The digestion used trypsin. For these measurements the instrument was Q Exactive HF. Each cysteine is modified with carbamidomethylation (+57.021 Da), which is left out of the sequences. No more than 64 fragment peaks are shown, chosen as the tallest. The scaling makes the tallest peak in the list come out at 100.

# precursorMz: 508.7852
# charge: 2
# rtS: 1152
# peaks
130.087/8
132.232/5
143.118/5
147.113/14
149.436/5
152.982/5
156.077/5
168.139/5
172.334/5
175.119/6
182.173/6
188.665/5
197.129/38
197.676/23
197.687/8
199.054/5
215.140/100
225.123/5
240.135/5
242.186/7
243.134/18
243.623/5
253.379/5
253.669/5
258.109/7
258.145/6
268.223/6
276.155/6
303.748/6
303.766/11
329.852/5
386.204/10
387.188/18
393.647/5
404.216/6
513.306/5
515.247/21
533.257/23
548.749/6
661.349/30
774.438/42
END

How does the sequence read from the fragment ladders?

The precursor at m/z 508.7852, charge 2+, has a neutral mass of 1015.556 Da.

y fragments, read from the C-terminus, starting with one water and one proton (19.018):
y1 147.113: +128.095 = K
y2 276.155: +129.042 = E
y3 404.216: +128.061 = Q
y4 533.257: +129.041 = E
y5 661.349: +128.092 = K
y6 774.438: +113.089 = L/I
From the last y ion up to MH+: 242.13 = perhaps E + L/I, or K + N (order unknown)

Reading, N- to C-terminus: [gap 242.13]LKEQEK (unresolved stretches are given as masses). Each L may be isoleucine.

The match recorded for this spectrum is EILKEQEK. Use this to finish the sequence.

EI accounts for the 242.13 gap (calc. 242.127).
Peptide mass: 1015.555 Da (calculated).

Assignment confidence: 98%
What each peak is: y1+ = 147.113 | y2+ = 276.155 | y3+ = 404.216 | y4+ = 533.257 | y5+ = 661.349 | y6+ = 774.438 | b2+ = 243.134 | y1-NH3+ = 130.087 | y2-H2O+ = 258.145 | y3-H2O+ = 386.204 | y3-NH3+ = 387.188 | y4-H2O+ = 515.247 | b2-H2O+ = 225.123 | a2+ = 215.140 | internal LK = 242.186 | internal EQ = 258.109